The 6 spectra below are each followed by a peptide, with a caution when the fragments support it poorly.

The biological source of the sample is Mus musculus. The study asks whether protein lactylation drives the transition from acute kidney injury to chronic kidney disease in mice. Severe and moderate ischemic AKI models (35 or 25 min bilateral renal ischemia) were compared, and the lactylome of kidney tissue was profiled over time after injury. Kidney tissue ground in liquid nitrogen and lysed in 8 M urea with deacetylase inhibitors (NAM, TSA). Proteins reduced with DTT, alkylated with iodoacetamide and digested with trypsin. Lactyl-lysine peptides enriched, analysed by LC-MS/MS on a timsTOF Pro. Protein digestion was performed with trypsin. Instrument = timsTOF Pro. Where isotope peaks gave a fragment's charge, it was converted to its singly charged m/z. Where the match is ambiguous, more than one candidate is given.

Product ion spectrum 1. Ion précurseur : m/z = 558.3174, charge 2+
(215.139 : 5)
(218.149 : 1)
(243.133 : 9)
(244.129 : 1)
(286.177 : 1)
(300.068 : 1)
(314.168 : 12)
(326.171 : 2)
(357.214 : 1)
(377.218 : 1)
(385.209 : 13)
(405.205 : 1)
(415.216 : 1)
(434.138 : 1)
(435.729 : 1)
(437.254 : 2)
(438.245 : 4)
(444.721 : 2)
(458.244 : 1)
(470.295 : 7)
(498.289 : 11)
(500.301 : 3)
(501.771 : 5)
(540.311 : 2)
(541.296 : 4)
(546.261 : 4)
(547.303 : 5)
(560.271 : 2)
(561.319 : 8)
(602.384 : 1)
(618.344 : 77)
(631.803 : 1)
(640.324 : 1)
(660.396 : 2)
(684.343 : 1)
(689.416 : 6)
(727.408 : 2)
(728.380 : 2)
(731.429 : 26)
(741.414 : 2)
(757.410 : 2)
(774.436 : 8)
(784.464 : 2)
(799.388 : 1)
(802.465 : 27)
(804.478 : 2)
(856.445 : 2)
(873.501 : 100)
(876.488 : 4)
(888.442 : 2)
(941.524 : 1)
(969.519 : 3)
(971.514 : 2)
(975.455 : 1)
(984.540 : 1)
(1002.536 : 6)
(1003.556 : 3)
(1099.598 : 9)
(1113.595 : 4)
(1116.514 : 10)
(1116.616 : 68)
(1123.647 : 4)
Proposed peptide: LEAALGEAK(+86.04)K
Posterior probability: 85%
Elemental formula: C49H86N12O17; Matched intensity: 64%; Residues whose order the peaks leave open: A8-K9
Interpreted peaks:
- y4, 561.319
- y5, 618.344
- y6, 731.429
- y7, 802.465
- y8, 873.501
- y8 2+, 437.254
- y9, 1002.536
- y9 2+, 501.771
- b2, 243.133
- b3, 314.168
- b4, 385.209
- b5, 498.289
- b7, 684.343
- b9, 969.519
- y6-H2O 2+, 357.214
- y7-H2O, 784.464
- y9-H2O, 984.540
- a2, 215.139
- a3, 286.177
- a5, 470.295
- a9, 941.524
- int(EAK(+86.04)), 415.216

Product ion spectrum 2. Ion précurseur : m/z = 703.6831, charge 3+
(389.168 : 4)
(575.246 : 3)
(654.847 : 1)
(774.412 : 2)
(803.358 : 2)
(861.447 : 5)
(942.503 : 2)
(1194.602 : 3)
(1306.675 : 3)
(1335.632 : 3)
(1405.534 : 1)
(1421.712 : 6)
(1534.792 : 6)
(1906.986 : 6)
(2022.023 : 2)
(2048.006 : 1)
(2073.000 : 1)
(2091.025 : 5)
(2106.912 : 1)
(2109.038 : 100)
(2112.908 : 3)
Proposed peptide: SDK(+58.01)WIDIHNPATNEVVGR
Posterior probability: 40%
Interpreted peaks:
- y7, 774.412
- y9, 942.503
- y12, 1306.675
- y13, 1421.712
- y14, 1534.792
- y16, 1906.986
- y17, 2022.023
- b3, 389.168
- b4, 575.246
- b6, 803.358
- b11, 1335.632
- parent, 2109.038

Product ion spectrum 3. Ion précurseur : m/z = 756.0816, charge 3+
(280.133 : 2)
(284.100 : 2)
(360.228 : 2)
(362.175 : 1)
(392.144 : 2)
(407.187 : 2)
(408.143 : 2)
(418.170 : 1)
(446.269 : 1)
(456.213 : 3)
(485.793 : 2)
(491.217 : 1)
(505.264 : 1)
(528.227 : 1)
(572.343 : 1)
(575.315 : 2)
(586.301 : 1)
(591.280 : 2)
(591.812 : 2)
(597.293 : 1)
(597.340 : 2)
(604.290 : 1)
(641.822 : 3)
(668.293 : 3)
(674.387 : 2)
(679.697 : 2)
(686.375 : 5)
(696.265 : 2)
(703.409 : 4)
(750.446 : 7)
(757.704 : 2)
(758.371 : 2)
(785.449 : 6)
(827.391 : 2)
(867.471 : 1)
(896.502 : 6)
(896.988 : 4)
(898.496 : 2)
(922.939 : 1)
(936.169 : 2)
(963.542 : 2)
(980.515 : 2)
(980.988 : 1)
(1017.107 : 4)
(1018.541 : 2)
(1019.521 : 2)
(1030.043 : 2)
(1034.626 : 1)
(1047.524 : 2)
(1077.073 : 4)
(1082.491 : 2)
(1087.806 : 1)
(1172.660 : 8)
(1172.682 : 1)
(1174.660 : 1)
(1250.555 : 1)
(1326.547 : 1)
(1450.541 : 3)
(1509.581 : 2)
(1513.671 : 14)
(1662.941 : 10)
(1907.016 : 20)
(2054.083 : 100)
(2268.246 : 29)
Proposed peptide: LVFDEYLK(+86.04)TTGKPIEASIR
Posterior probability: 90%
Elemental formula: C104H168N24O32; Matched intensity: 57%; Residues whose order the peaks leave open: L7-K8, G11-K12, P13-I14, A16-R19
Interpreted peaks:
- y4, 446.269
- y5, 575.315
- y7, 785.449
- y9 2+, 485.793
- y11, 1172.660
- y13 2+, 750.446
- y14, 1662.941
- y15 2+, 896.502
- y16, 1907.016
- y17, 2054.083
- y18 2+, 1077.073
- b3, 360.228
- b5, 604.290
- y17-H2O 2+, 1018.541
- int(FDE), 392.144
- int(DEY), 408.143
- int(VFDE), 491.217

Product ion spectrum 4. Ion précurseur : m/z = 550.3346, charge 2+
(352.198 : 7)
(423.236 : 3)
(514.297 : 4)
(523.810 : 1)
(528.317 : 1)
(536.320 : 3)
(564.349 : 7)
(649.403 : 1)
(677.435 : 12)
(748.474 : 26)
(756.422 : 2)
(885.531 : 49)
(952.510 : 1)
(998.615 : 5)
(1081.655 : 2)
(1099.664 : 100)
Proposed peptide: TIHAILLYR
Posterior probability: 99%
Elemental formula: C52H86N14O12; Matched intensity: 95%; Residues whose order the peaks leave open: L7-R9
Interpreted peaks:
- y4, 564.349
- y5, 677.435
- y6, 748.474
- y7, 885.531
- y8, 998.615
- b3, 352.198
- b4, 423.236
- b5, 536.320
- b6, 649.403
- parent, 1099.664

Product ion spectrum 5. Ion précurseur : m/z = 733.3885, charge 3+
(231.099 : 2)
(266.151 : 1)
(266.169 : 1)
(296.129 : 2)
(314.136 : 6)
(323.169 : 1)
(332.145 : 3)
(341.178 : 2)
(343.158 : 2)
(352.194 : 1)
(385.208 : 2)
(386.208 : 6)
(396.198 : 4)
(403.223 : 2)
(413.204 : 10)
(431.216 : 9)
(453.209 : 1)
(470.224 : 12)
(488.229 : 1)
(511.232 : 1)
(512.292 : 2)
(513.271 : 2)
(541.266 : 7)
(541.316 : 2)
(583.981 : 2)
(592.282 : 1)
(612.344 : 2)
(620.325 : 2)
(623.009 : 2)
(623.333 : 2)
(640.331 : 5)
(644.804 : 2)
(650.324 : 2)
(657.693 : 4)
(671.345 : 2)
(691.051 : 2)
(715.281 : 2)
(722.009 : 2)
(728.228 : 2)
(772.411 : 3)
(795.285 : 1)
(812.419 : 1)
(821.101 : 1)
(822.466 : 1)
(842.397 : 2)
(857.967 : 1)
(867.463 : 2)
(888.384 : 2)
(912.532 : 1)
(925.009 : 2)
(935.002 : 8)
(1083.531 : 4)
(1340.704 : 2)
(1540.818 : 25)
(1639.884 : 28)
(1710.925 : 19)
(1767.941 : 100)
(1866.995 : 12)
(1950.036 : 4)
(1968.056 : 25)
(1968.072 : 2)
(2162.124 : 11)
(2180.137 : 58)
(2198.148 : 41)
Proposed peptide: ETTVGAVTVTHK(+86.04)QLTDFHK
Posterior probability: 80%
Interpreted peaks:
- y9 2+, 620.325
- y10, 1340.704
- y12, 1540.818
- y13, 1639.884
- y14, 1710.925
- y16, 1866.995
- y16 3+, 623.009
- y17, 1968.056
- b2, 231.099
- b3, 332.145
- b4, 431.216
- b5, 488.229
- b16, 1767.941
- y16-H2O 2+, 925.009
- y17-H2O, 1950.036
- b3-H2O, 314.136
- b4-H2O, 413.204
- b5-H2O, 470.224
- b6-H2O, 541.266
- b7-H2O, 640.331
- a4, 403.223
- parent, 2198.148

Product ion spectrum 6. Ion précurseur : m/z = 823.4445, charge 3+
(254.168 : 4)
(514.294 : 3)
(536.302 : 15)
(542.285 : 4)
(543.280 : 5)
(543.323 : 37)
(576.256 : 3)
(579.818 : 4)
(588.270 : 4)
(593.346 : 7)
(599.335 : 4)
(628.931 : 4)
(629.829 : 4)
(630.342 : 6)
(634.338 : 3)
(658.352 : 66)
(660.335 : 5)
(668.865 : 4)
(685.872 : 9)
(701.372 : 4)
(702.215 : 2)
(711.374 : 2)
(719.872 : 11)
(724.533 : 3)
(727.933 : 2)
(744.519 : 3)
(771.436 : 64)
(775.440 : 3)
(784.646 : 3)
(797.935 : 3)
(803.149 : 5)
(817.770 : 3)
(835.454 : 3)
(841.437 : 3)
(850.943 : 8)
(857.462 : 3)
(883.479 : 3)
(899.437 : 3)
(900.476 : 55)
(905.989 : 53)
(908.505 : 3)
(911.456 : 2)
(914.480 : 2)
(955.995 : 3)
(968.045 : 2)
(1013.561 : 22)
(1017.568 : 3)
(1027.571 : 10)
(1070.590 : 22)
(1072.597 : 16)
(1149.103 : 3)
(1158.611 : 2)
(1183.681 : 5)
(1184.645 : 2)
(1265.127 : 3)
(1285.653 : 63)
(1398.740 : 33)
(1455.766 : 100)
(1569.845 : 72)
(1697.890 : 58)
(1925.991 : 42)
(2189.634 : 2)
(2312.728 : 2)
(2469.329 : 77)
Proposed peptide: RPFTQNLGLEELGIELDPK(+86.04)GR
Posterior probability: 90%
Elemental formula: C109H178N30O35; Matched intensity: 67%; Residues whose order the peaks leave open: R1-Q5, N6-L7, P18-R21
Interpreted peaks:
- y4, 543.323
- y5, 658.352
- y6, 771.436
- y7, 900.476
- y8, 1013.561
- y9, 1070.590
- y10, 1183.681
- b5, 630.342
- b7, 857.462
- b8, 914.480
- b9, 1027.571
- b9 2+, 514.294
- b11, 1285.653
- b12, 1398.740
- b13, 1455.766
- b15, 1697.890
- b16 2+, 905.989
- b17, 1925.991
- b13-NH3 2+, 719.872
- parent-NH3 3+, 817.770